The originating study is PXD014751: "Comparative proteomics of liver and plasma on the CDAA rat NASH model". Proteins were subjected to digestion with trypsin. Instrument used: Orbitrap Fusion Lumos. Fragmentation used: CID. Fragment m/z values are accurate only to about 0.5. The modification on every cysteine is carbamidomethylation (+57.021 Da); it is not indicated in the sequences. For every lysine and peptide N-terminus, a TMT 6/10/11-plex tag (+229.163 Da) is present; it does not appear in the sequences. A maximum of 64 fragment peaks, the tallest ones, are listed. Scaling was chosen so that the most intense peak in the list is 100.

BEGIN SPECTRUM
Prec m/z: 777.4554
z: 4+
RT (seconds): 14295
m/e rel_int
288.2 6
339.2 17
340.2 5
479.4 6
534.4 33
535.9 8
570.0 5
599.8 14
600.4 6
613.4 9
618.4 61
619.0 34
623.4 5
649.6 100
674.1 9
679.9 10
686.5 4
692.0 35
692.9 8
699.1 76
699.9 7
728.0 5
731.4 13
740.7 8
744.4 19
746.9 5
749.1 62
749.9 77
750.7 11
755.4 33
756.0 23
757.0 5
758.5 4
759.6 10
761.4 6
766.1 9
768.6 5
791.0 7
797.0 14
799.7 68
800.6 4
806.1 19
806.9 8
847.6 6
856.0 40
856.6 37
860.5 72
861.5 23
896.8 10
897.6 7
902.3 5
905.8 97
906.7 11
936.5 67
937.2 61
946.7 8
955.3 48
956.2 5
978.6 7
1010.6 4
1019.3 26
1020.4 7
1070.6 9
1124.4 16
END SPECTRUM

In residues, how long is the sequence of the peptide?
24 amino acid residues.

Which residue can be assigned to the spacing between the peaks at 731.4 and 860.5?
Measured gap 129.1 versus residue mass 129.0: a match to glutamate (E).

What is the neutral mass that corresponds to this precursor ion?
3105.792 Da, i.e. (m/z − 1.00728) × 4.

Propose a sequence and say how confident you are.
AM(ox)AVLEPLQVVITNFPAPKPLDIR (99%)

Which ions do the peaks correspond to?
288.2,y2
534.4,y7++
570.0,y8++
600.4,b4-H2O
613.4,y5
618.4,b4
679.9,y16+++
692.0,y10++
731.4,b5
749.1,y11++
749.9,y18+++
755.4,b12++
797.0,b13-H2O++
799.7,y12++
806.1,b13++
856.0,y13++
860.5,b6
861.5,b6 isotope
905.8,y14++
936.5,b15++ or y23+++
955.3,y15++
1019.3,y16++
1070.6,b8
1124.4,y18++

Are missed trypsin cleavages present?
Zero missed sites.

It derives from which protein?
Glutamine--tRNA ligase (Qars1, Q66H61), residues 568 to 591 (shared; other genes: 1).

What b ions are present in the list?
b4, b5, b6, b8, b12 and b13.